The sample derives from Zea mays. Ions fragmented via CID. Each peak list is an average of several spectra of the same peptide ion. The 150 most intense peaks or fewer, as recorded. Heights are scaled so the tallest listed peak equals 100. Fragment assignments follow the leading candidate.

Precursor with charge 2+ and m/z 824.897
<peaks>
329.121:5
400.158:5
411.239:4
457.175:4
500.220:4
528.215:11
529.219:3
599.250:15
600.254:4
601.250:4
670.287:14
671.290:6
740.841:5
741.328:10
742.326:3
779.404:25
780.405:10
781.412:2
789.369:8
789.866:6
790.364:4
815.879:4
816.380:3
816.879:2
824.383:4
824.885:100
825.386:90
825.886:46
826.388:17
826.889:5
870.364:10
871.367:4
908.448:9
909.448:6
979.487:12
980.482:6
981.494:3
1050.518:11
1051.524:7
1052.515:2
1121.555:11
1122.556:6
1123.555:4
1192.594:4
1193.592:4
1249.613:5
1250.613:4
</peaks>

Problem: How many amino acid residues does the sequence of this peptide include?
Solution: A total of 17 residues.

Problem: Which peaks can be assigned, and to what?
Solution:
ion	m/z
b3	329.121
b4	400.158
y3	411.239
b5	457.175
a6	500.220
b6	528.215
b6 iso1	529.219
b7	599.250
b7 iso1	600.254
b7 iso2	601.250
b8	670.287
b8 iso1	671.290
y15^2	740.841
b9	741.328
b9 iso1	742.326
y7	779.404
y7 iso1	780.405
y7 iso2	781.412
y16^2	789.369
y16^2 iso1	789.866
y16^2 iso2	790.364
parent-H2O^2	815.879
parent-H2O^2 iso1	816.380
parent-H2O^2 iso2	816.879
parent^2	824.885
parent^2 iso1	825.386
parent^2 iso2	825.886
parent^2 iso3	826.388
b10	870.364
b10 iso1	871.367
y8	908.448
y8 iso1	909.448
y9	979.487
y9 iso1	980.482
y9 iso2	981.494
y10	1050.518
y10 iso1	1051.524
y10 iso2	1052.515
y11	1121.555
y11 iso1	1122.556
y11 iso2	1123.555
y12	1192.594
y12 iso1	1193.592
y13	1249.613
y13 iso1	1250.613

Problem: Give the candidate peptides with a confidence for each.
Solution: APC(cam)AGAAAAEPAAEHVR (confidence 99%)

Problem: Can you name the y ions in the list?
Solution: y3, y7, y8, y9, y10, y11, y12, y13, y15 and y16.